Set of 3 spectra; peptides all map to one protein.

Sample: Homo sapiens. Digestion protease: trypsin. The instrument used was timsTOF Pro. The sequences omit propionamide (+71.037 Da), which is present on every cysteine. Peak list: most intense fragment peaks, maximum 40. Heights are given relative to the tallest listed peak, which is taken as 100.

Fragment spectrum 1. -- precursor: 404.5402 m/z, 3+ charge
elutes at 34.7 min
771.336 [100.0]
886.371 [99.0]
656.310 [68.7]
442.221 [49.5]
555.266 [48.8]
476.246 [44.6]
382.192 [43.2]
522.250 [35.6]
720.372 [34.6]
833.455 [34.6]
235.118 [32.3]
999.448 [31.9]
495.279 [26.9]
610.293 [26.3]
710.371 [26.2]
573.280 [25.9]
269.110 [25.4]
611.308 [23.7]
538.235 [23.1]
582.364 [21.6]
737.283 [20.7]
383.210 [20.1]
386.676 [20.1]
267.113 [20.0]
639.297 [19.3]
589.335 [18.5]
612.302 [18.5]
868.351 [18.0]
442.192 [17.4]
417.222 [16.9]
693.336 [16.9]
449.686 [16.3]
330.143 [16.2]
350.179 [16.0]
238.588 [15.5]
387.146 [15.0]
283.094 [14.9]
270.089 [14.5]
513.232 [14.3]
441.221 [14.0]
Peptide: LVLDDTNHER
P(correct): 99%
Assigned peaks: y3 at 441.221 | y4-17 at 538.235 | y4 at 555.266 | y5 at 656.310 | y6 at 771.336 | y7-18 at 868.351 | y7 at 886.371 | y8 at 999.448

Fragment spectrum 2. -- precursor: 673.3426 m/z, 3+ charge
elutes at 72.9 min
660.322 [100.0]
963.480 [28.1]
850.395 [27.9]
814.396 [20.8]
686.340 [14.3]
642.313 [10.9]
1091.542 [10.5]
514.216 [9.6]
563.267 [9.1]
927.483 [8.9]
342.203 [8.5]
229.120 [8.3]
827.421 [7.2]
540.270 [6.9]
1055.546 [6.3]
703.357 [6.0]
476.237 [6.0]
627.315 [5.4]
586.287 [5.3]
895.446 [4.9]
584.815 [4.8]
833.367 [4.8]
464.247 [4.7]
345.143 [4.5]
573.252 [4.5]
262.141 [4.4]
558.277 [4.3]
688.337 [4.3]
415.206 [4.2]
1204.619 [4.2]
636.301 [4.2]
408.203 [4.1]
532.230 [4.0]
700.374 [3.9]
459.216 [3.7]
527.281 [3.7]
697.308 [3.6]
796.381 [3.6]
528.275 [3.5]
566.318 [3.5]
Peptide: VELSEQQLQLW[+3.9949]PSDVDK
P(correct): 90%
Assigned peaks: b2 at 229.120 | y2 at 262.141 | b3 at 342.203 | int SEQ at 345.143 | y4-17 at 459.216 | y4 at 476.237 | int PSDVD at 514.216 | b5-18 at 540.270 | b5 at 558.277 | y5 at 563.267 | y6-18 at 642.313 | y6 at 660.322 | b6 at 686.340 | b7-18 at 796.381 | b7 at 814.396 | y7-17 at 833.367 | y7 at 850.395 | y15^2+ at 895.446 | b8 at 927.483 | y8 at 963.480 | b9 at 1055.546 | y9 at 1091.542 | y10 at 1204.619

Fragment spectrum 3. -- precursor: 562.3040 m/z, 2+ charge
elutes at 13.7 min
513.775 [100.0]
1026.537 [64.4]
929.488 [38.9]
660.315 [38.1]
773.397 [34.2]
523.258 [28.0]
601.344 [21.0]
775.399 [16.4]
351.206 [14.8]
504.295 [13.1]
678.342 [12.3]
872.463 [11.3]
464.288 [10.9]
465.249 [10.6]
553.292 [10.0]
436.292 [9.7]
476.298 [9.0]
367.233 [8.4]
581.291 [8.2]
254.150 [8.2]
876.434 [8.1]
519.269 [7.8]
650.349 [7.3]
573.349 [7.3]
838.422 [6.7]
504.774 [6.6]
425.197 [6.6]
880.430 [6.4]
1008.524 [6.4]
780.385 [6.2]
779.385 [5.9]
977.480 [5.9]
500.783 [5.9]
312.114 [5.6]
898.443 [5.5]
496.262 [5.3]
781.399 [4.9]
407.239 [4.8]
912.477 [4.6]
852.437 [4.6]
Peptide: PPGVLHCTTK
P(correct): 99%
Assigned peaks: int PGV at 254.150 | int HC at 312.114 | b4 at 351.206 | int PGVL at 367.233 | int GVLH at 407.239 | int LHC at 425.197 | a5 at 436.292 | b5 at 464.288 | y8^2+ at 465.249 | int PGVLH at 504.295 | y9-18^2+ at 504.774 | y9^2+ at 513.775 | y4 at 523.258 | parent-18^2+ at 553.292 | a6 at 573.349 | b6 at 601.344 | y5 at 660.315 | int PGVLHC at 678.342 | y6 at 773.397 | b7 at 775.399 | y7 at 872.463 | b8 at 876.434 | y8-17 at 912.477 | y8 at 929.488 | b9 at 977.480 | y9-18 at 1008.524 | y9 at 1026.537

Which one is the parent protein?
2',3'-cyclic-nucleotide 3'-phosphodiesterase (CNP, P09543).

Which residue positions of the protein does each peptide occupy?
LVLDDTNHER (119-128), PPGVLHCTTK (246-255), VELSEQQLQLWPSDVDK (300-316).

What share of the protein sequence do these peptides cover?
The covered part amounts to 37 of 421 residues (9%).